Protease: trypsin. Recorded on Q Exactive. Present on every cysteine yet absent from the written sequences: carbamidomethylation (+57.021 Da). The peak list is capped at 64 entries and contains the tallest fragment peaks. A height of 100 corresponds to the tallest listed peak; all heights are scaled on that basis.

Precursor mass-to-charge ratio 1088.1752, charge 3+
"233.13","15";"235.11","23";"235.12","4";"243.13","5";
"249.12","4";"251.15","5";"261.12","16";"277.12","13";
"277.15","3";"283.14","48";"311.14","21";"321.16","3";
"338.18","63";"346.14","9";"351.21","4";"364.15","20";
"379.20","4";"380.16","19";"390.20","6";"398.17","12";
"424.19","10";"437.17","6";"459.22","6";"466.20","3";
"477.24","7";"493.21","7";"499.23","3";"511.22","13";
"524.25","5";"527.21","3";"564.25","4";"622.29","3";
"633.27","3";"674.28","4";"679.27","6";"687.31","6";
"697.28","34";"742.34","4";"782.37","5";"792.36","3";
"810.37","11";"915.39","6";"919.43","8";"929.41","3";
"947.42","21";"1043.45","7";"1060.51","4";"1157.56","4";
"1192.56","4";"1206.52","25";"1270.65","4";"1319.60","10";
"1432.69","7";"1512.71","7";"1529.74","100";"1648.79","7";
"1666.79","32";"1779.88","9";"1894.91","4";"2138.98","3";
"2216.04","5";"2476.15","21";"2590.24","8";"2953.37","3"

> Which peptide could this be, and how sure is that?
YFSFELPYYSADIHPLIYQNNFSDYR
Confidence: 99%

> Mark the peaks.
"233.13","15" internal PY-CO;"235.11","23" internal FS;"235.12","4" internal HP;"243.13","5" internal EL;
"249.12","4" internal FE-CO;"251.15","5" internal IH;"261.12","16" internal PY;"277.12","13" internal FE;
"277.15","3" internal IY;"283.14","48" a2+;"311.14","21" b2+;"321.16","3" y2-NH3+;
"338.18","63" y2+;"346.14","9" internal SFE-H2O;"351.21","4" none;"364.15","20" internal SFE;
"379.20","4" none;"380.16","19" b3-H2O+;"390.20","6" internal FEL;"398.17","12" b3+;
"424.19","10" internal PYY;"437.17","6" internal YSAD;"459.22","6" none;"466.20","3" none;
"477.24","7" internal SFEL;"493.21","7" none;"499.23","3" none;"511.22","13" internal FSFE;
"524.25","5" none;"527.21","3" none;"564.25","4" none;"622.29","3" none;
"633.27","3" none;"674.28","4" b5+;"679.27","6" none;"687.31","6" y5+;
"697.28","34" internal PYYSAD;"742.34","4" none;"782.37","5" none;"792.36","3" none;
"810.37","11" none;"915.39","6" y7+;"919.43","8" none;"929.41","3" none;
"947.42","21" none;"1043.45","7" y8+;"1060.51","4" none;"1157.56","4" none;
"1192.56","4" none;"1206.52","25" y9+;"1270.65","4" none;"1319.60","10" y10+;
"1432.69","7" y11+;"1512.71","7" y12-NH3+;"1529.74","100" y12+;"1648.79","7" y13-H2O+;
"1666.79","32" y13+;"1779.88","9" y14+;"1894.91","4" y15+;"2138.98","3" none;
"2216.04","5" y18+;"2476.15","21" y20+;"2590.24","8" none;"2953.37","3" none

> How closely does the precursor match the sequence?
The calculated m/z is 1088.1767, so the error is -1.4 ppm.

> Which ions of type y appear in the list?
y2, y5, y7, y8, y9, y10, y11, y12, y13, y14, y15, y18 and y20.